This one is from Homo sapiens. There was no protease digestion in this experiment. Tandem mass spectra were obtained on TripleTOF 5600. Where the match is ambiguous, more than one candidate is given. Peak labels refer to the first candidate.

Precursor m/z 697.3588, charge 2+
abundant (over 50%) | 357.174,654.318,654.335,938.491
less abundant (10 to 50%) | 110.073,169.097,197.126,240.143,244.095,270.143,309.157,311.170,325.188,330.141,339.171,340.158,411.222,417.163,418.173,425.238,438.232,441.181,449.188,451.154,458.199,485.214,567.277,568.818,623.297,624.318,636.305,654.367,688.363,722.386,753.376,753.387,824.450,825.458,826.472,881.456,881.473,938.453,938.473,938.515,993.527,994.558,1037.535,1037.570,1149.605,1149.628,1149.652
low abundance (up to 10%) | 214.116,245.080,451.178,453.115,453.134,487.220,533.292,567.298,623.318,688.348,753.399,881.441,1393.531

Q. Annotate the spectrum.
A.
mz,ion
330.141,y3
458.199,y4
654.318,y6
753.387,y7
881.441,y9
938.473,y10
1037.535,y11
244.095,b2
357.174,b3
636.305,y6-H2O
567.298,y12-NH3²⁺
624.318,y13-H2O²⁺
339.171,b3-H2O
438.232,b4-H2O
623.318,b7-H2O
722.386,b8-H2O
688.348,precursor-H2O²⁺
214.116,internal VGG
325.188,internal PVQ
110.073,imm(H)

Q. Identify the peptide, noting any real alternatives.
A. QDLVGGAVPVQSHS
Reliability: 99%